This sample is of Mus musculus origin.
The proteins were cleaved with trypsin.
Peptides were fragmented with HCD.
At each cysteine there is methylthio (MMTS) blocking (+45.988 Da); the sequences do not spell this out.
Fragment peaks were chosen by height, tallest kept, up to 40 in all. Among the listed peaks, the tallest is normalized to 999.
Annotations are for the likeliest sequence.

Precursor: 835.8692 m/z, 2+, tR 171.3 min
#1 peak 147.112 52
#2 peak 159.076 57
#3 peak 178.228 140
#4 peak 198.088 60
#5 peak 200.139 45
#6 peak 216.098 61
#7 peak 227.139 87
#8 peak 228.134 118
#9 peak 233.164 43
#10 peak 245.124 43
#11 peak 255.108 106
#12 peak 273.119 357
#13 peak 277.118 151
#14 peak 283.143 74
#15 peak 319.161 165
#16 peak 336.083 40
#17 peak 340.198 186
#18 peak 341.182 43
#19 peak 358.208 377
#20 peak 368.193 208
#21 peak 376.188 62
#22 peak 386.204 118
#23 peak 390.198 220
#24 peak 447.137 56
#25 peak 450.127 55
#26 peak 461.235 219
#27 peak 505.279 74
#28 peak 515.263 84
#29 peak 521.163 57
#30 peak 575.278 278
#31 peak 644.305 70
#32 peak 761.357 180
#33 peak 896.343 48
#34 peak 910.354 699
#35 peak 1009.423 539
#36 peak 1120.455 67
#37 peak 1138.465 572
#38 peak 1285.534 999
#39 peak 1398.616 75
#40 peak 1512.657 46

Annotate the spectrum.
147.112 y1
159.076 b2
198.088 b3-H2O
216.098 b3
228.134 int. GGI
245.124 a4
255.108 b4-H2O
273.119 b4
277.118 int. FE
319.161 y3
336.083 int. CW
358.208 a5
368.193 b5-H2O
376.188 int. FEV
386.204 b5
390.198 y4
450.127 int. CWN
461.235 y5
515.263 b6-H2O
521.163 int. CWNA
575.278 y6
644.305 b7-H2O
761.357 y7
910.354 y8
1009.423 y9
1120.455 y10-H2O
1138.465 y10
1285.534 y11
1398.616 y12
1512.657 y14

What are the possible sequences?
GTGGIFEVCWNAAGDK
Assignment confidence: 0.99
Alternative assignments: none in contention